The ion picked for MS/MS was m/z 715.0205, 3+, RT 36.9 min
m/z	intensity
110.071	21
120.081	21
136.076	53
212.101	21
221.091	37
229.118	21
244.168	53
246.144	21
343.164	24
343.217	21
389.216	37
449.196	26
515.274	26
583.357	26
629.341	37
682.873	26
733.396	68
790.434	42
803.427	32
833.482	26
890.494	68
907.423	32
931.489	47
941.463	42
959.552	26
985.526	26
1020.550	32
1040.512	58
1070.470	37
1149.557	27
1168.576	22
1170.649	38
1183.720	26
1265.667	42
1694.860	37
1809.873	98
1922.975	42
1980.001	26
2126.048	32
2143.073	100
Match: YGLDDNTVDFIGHSLALHR - 99%
Molecular formula: C95H143N27O30
Monoisotopic mass: 2142.0494 Da
Precursor error: -4.5 ppm
Matched intensity: 46%
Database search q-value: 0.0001
Neutral mass: 2142.040 Da
Order not shown by the fragments: D9-I11, H13-R19
Peak assignments: 110.071 [imm H], 120.081 [imm F], 136.076 [imm Y], 221.091 [b2], 229.118 [internal LD], 449.196 [b4], 682.873 [y12^2], 733.396 [y13^2], 790.434 [y14^2], 833.482 [y7], 890.494 [y8], 907.423 [b17-18^2], 1265.667 [y11], 1694.860 [y15], 1809.873 [y16], 1922.975 [y17], 1980.001 [y18]

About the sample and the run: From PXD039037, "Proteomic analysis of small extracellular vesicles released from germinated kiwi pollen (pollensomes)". The sample analysed here came from Actinidia chinensis. Enzyme: trypsin. Spectra from TripleTOF 6600.